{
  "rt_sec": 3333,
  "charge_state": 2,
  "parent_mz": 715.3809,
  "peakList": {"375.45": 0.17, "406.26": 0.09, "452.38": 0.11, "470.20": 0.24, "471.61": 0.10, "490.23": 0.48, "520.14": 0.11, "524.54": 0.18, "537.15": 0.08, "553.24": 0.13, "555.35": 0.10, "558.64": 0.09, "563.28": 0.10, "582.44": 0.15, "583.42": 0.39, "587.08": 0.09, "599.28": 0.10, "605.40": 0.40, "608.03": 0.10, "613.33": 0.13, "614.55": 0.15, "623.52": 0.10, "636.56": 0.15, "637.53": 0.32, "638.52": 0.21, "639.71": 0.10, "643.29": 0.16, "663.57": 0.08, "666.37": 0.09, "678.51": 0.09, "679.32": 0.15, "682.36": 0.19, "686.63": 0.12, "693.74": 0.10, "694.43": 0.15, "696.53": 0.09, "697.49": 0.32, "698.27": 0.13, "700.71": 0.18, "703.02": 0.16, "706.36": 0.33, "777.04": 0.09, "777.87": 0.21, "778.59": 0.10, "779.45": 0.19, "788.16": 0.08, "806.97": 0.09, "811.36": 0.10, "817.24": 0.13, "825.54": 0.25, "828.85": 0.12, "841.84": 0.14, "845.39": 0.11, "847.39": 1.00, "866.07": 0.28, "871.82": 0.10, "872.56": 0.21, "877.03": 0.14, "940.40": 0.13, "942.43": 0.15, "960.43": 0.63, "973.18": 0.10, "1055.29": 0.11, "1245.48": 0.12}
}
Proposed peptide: ALGDLLELDDTVR
Match confidence: 0.99
Runners-up: none
PTMs: none
Elemental formula: C61H104N16O23
Calculated mass: 1428.7460 Da
Explained intensity: 41%
Fragment ions: {"y3": 375.45, "y4": 490.23, "y5": 605.40, "y7": 847.39, "y8": 960.43, "y9(2+)": 537.15, "y11": 1245.48, "y11(2+)": 623.52, "b5": 470.20, "b6": 583.42, "b8": 825.54, "b9": 940.40, "b5-18": 452.38, "b7-18": 694.43, "p-18(2+)": 706.36}

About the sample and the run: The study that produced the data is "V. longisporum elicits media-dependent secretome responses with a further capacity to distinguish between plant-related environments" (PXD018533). The material is from Verticillium longisporum. Recorded for this sample: strain: Vl43; material: culture supernatant (exoproteome); medium: simulated xylem medium; time: 4 days in test medium after 4 days pre-culture. Enzyme: trypsin. Setup: LTQ Orbitrap Velos, CID. Fragments were measured at unit resolution, so match them within 0.5 m/z.